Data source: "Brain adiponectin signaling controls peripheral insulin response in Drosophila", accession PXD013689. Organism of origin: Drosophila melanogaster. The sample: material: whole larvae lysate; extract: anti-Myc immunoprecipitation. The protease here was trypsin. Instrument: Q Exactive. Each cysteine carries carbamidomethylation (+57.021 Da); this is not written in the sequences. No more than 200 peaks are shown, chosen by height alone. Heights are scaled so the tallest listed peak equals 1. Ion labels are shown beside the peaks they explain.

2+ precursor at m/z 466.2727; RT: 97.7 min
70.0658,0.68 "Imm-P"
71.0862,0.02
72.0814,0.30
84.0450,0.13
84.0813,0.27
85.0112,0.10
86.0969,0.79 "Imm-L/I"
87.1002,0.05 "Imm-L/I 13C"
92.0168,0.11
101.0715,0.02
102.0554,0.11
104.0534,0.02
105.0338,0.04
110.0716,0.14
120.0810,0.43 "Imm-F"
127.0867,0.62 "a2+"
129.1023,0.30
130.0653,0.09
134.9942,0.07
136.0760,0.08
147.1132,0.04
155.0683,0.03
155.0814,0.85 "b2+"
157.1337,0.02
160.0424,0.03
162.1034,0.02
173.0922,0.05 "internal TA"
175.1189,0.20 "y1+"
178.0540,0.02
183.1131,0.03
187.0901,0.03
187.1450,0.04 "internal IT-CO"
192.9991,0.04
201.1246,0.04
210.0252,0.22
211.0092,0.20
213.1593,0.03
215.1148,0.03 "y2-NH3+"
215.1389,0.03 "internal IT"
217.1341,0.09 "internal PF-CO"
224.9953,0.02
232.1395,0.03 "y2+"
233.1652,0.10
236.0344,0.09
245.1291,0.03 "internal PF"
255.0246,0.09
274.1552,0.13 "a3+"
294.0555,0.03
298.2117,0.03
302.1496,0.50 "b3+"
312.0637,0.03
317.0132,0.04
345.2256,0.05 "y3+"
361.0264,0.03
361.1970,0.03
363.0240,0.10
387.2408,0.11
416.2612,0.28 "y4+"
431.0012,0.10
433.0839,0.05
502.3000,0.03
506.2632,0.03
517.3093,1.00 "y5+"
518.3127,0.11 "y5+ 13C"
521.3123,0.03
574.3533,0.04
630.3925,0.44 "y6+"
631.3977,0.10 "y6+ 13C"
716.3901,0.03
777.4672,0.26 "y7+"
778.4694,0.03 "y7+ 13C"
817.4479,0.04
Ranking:
1. GPFITALGR (0.99)
Mods: none
Molecular formula: C43H70N12O11
Calculated monoisotopic mass: 930.5287 Da
Matched intensity: 65%
Backbone bonds with an ion: 7 of 8
Order not fixed by the main ion series: G1-P2